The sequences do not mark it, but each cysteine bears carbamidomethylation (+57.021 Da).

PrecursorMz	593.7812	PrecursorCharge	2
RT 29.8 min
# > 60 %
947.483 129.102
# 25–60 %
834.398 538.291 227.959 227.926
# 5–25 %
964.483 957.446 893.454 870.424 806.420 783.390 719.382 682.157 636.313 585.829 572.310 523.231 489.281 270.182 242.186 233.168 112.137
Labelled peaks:
523.231 y4+
636.313 y5+
719.382 y6-CH4SO+
783.390 y6+
806.420 y7-CH4SO+
870.424 y7+
893.454 y8-CH4SO+
957.446 y8+
964.483 y9-CH4SO+
Possible sequences: {"ASASSFLNM(+15.99)SR": "very high"}
Molecular formula: C48H79N15O18S
Precursor mass error: +2.5 ppm
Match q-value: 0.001
Precursor neutral mass: 1185.548 Da

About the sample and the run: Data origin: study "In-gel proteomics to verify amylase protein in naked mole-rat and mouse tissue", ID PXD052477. Organisms in this study: Mus musculus and Heterocephalus glaber. Experimental condition: extract: in-gel tryptic digest. The digesting enzyme was trypsin. Fragment spectra were generated by HCD and measured on Orbitrap Exploris 480.